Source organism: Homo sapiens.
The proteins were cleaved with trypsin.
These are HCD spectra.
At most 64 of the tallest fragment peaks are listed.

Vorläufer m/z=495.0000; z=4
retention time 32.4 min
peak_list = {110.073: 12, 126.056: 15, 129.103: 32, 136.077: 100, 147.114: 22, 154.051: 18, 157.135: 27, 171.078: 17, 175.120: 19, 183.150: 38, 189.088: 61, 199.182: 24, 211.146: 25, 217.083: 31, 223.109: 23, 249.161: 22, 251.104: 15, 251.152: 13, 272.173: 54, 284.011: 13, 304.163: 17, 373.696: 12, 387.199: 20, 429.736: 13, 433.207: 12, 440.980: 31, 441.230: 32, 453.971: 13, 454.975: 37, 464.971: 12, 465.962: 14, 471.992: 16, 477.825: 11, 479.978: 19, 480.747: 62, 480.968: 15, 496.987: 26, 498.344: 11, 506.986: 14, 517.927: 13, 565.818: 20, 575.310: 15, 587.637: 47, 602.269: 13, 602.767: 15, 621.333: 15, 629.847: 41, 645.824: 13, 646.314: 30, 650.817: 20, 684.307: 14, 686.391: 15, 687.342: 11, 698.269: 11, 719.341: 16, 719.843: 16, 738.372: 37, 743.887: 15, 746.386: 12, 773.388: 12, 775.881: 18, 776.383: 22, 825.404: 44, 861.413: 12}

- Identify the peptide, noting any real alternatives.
  SEPLLM[Oxidation]SDKVDANKEER [very strong]

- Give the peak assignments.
  - y_1, 175.12
- a_2, 189.09
- b_2, 217.08
- y_2, 304.16
- y_6++, 373.70
- y_3, 433.21
- y_15++++, 440.98
- y_15++++ isotope, 441.23
- y_8++, 480.75
- y_15+++, 587.64
- y_11++, 645.82
- b_6, 687.34
- y_12++, 719.34
- y_12++ isotope, 719.84
- y_13-CH4SO++, 743.89
- y_6, 746.39
- y_13++, 775.88
- y_13++ isotope, 776.38
- b_8-CH4SO, 825.40
- y_7, 861.41